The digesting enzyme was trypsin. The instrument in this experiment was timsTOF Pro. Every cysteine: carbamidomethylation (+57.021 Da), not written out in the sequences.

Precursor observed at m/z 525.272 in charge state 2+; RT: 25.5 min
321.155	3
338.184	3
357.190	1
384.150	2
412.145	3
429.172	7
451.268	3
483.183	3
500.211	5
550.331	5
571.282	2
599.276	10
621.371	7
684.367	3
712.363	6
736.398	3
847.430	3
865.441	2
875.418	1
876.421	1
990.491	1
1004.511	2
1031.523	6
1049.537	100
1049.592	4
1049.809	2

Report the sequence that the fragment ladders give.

Charge 2+ and m/z 525.272 put the neutral mass of the precursor at 1048.529 Da.

The y ions, taken from the C-terminus, build up from water plus a proton (19.018):
y2 338.184: +319.166 = possibly R + Y
y3 451.268: +113.084 = L/I
y4 550.331: +99.063 = V
y(n) 736.398: +186.067 = possibly W, or A + D, or E + G
y(n) 865.441: +129.043 = E
From the last y ion to the intact peptide (MH+): 184.10 = possibly P + S

b series read N-terminus first; origin at a proton (1.007):
b(n) 500.211: +499.204 = a gap, left open
b(n) 599.276: +99.065 = V
b(n) 712.363: +113.087 = L/I
b(n) 875.418: +163.055 = Y
Delta (MH+ - H2O - last b): 156.11 = R

Putting the steps together: (184.10 Da)E(186.067 Da)VLYR. This is not a full sequence. L is written for L/I.

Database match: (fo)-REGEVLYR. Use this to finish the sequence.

(fo)-R accounts for the 184.10 gap (calc. 184.096).
GE accounts for the 186.067 gap (calc. 186.064).
Peptide mass: 1048.530 Da (calculated).

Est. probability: 85%
Identified fragments: 321.16 y2-NH3 | 338.18 y2 | 451.27 y3 | 483.18 b4-NH3 | 500.21 b4 | 550.33 y4 | 571.28 a5 | 599.28 b5 | 684.37 a6 | 712.36 b6 | 736.40 y6 | 847.43 y7-H2O | 865.44 y7 | 875.42 b7 | 1049.54 p